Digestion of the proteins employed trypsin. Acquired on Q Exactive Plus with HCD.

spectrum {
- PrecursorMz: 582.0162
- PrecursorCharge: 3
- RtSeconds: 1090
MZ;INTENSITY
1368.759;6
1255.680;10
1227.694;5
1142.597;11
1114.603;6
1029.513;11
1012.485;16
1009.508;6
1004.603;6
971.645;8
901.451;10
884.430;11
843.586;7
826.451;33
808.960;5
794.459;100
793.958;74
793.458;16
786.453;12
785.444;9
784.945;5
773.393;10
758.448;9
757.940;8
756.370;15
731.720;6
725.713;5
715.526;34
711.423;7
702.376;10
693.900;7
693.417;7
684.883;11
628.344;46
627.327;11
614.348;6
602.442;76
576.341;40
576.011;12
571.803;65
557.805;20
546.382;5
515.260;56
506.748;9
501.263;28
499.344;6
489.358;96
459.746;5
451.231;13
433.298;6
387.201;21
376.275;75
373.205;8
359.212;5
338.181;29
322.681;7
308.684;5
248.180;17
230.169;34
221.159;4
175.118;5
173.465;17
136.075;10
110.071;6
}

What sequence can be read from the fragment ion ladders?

Precursor m/z 582.0162 at 3+ works out to 1743.027 Da neutral mass.

We read the y series from the C-terminus, starting from water plus a proton (19.018):
y1 376.275: +357.257 = K(+229.16)
y2 489.358: +113.083 = L/I
y3 602.442: +113.084 = L/I
y4 715.526: +113.084 = L/I
y5 843.586: +128.060 = Q
y6 971.645: +128.059 = Q
Subtracting the last y ion from MH+: 772.39 = an unassigned stretch

b-ion ladder, read starting at the N-terminus, from a single proton (1.007):
b1 359.212: +358.205 = E with the terminal +229.16
b? 773.393: +414.181 = an unassigned stretch
b? 901.451: +128.058 = Q
b? 1029.513: +128.062 = Q
b? 1142.597: +113.084 = L/I
b? 1255.680: +113.083 = L/I
b? 1368.759: +113.079 = L/I
Step from the final b ion to the whole peptide (MH+ - H2O): 357.26 = K(+229.16)

From these steps alone: (tmt)-E[414.181 Da]QQLLLK(tmt). Each L may be isoleucine.

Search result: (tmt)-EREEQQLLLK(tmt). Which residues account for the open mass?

414.181 Da is REE, whose residues add up to 414.186.
The peptide's calculated mass is 1743.030 Da.

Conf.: confident
Peak identities: 230.17 tag ion, 322.68 b(3)^2+, 359.21 b(1), 376.28 y(1), 387.20 b(4)^2+, 451.23 b(5)^2+, 489.36 y(2), 506.75 b(6)-NH3^2+, 515.26 b(6)^2+, 571.80 b(7)^2+, 576.01 precursor-H2O^3+, 576.34 precursor-NH3^3+, 602.44 y(3), 627.33 b(3)-NH3, 628.34 b(8)^2+, 684.88 b(9)^2+, 693.42 y(9)^2+, 715.53 y(4), 756.37 b(4)-NH3, 773.39 b(4), 843.59 y(5), 884.43 b(5)-NH3, 901.45 b(5), 971.65 y(6), 1012.49 b(6)-NH3, 1029.51 b(6), 1114.60 a(7), 1142.60 b(7), 1227.69 a(8), 1255.68 b(8), 1368.76 b(9)